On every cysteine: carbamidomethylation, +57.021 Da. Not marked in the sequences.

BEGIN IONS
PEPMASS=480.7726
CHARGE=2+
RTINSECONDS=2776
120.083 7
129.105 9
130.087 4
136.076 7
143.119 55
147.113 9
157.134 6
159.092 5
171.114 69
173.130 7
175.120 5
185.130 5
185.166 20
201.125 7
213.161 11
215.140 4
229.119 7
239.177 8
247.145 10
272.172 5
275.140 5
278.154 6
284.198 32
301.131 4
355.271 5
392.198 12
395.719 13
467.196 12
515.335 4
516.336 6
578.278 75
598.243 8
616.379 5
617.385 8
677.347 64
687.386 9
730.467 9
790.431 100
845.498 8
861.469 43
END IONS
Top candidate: VALVWNMK
Chance of being right: 0.99
Other contenders: none in contention
Mods: none
Calculated mass: 959.5263 Da
Mass error: +4.6 ppm
Precursor neutral mass: 959.531 Da
Peak annotations: 130.087 [y1-NH3], 143.119 [a2], 147.113 [y1], 157.134 [internal AL-CO], 159.092 [immonium W], 171.114 [b2], 185.130 [internal AL], 185.166 [internal LV-CO], 213.161 [internal LV], 278.154 [y2], 284.198 [b3], 301.131 [internal WN], 392.198 [y3], 395.719 [y6^2], 578.278 [y4], 677.347 [y5], 790.431 [y6], 861.469 [y7]

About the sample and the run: The specimen is from Homo sapiens. Acquired with HCD fragmentation.